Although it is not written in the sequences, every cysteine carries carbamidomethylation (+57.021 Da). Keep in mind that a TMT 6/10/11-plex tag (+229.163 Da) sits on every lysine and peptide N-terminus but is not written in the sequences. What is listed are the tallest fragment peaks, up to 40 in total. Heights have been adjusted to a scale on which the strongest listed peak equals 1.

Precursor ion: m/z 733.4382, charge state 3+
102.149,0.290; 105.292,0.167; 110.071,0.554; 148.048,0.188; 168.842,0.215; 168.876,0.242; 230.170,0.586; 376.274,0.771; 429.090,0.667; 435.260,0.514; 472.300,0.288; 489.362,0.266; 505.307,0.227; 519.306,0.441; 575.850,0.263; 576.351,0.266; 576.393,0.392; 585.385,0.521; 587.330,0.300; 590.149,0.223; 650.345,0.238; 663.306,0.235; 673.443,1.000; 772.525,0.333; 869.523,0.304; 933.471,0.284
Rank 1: ELLFHPALFEVPSLK [0.99]
Modified residues: only the fixed ones
Elemental formula: C101[13C]8H170N20[15N]2O25
Precursor mass error: +0.5 ppm
Intensity explained: 66%
Backbone bonds with an ion: 10 of 14
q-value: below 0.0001
Source protein: Nuclear receptor-binding protein (Nrbp1, A0A8I6GAD6)
Protein positions: 358-372
Species: Rattus norvegicus
Measured neutral mass: 2197.293 Da
Order not fixed by the main ion series: E1-L2, F4-H5, P6-A7, F9-E10
Fragment matches: 110.071 H immonium | 230.170 intact tag | 376.274 y_1 | 435.260 b_5^2+ | 472.300 b_2 | 489.362 y_2 | 519.306 b_7^2+ | 575.850 b_8^2+ | 576.351 b_8^2+ M+1 | 576.393 y_3 | 585.385 b_3 | 673.443 y_4 | 772.525 y_5 | 869.523 b_5

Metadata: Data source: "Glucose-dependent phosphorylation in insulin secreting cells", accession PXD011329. In terms of species, the sample is from Rattus norvegicus. Recorded for this sample: strain: INS-1E; material: cell lysate; medium: Krebs-Ringer bicarbonate HEPES buffer; multiplexed conditions: high glucose 16.7 mM and low glucose 2.5 mM at 5, 30 and 60 min. Peptides were produced with trypsin as the protease. Source instrument: LTQ Orbitrap Elite.